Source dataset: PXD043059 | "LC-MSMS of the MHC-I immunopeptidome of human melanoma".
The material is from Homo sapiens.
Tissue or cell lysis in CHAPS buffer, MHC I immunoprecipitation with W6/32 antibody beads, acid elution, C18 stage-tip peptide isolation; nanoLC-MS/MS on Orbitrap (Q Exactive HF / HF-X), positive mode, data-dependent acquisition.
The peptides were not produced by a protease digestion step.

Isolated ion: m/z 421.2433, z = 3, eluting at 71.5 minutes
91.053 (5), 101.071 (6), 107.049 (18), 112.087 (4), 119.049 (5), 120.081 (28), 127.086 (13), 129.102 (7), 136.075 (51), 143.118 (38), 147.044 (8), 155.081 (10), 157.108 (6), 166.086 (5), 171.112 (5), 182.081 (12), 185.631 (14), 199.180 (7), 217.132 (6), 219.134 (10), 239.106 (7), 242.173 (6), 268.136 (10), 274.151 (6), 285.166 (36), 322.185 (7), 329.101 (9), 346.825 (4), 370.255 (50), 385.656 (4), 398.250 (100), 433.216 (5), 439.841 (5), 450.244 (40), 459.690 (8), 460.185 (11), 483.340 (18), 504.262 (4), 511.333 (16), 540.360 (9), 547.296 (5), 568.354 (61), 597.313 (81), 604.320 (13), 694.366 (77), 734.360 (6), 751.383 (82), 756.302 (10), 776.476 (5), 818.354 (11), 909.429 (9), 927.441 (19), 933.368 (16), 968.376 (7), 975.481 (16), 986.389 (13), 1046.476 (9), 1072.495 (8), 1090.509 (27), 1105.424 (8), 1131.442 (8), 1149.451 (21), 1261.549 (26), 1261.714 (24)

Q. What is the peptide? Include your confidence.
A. RQIIGPFQRF 99%

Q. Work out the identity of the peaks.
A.
mz,ion
101.071,imm. Q
112.087,imm. R-NH3
120.081,imm. F
127.086,int. GP-CO
143.118,int. IG-CO
155.081,int. GP
166.086,y(1)
171.112,int. IG
285.166,b(2)
322.185,y(2)
370.255,a(3)
398.250,b(3)
433.216,y(3)-NH3
450.244,y(3)
483.340,a(4)
511.333,b(4)
540.360,a(5)
568.354,b(5)
597.313,y(4)
694.366,y(5)
734.360,y(6)-NH3
751.383,y(6)
1261.714,p

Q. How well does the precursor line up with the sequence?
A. The error is -0.8 ppm, given a calculated m/z of 421.2437.

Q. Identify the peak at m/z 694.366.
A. m/z 694.366 corresponds to y(5), i.e. the last 5 residues (PFQRF), charge 1+.

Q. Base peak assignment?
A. m/z 398.250 is assigned as b(3), that is, the first 3 residues (RQI), charge 1+.